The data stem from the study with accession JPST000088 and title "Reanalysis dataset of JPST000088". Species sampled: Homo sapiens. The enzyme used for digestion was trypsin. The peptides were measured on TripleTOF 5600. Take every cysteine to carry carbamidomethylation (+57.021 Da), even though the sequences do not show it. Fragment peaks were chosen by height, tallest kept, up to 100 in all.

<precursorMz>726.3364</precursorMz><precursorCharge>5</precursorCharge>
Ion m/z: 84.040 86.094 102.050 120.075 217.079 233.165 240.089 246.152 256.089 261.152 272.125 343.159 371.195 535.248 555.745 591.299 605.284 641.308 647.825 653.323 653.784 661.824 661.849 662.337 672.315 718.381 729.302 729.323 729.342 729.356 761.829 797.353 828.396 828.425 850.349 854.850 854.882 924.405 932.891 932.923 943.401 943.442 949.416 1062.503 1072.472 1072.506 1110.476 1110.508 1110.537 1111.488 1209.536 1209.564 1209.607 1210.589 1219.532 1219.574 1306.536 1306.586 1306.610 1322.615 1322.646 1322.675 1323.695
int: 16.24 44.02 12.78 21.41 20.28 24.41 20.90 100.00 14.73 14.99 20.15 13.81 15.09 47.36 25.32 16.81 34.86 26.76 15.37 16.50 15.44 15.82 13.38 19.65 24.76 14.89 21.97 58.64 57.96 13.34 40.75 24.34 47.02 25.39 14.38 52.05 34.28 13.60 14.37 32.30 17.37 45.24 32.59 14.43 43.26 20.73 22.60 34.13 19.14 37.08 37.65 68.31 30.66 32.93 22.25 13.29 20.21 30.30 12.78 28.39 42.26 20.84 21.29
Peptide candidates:
1. FLNEHPGGEEVLLEQAGVDASESFEDVGHSSDAR - 0.90
Mods: none | Formula: C154H231N43O59 | Backbone bonds with an ion: 16 of 33 | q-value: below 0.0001 | Species: Homo sapiens | Stretches of unproven order: F1-H5, P6-E10, L13-A16, G17-V18, S21-E22, E25-D26, S30-D32, A33-R34
Peak annotations:
  246.152 y2
  1209.564 b11
  729.323 y7
  854.850 y16++
  535.248 y5
  828.396 y8
  86.094 imm(L/I)
  1072.472 y10
  1322.646 b12
  761.829 y14++
  605.284 b11++
  1306.586 y12
  641.308 b5
  555.745 b10++
  672.315 y6
  233.165 a2
  797.353 y15++
  1110.476 b10
  1219.532 y11
  272.125 internal GVD
  661.824 b12++
  653.784 y12++
  371.195 internal LEQ
  932.891 y18++
  924.405 y18-NH3++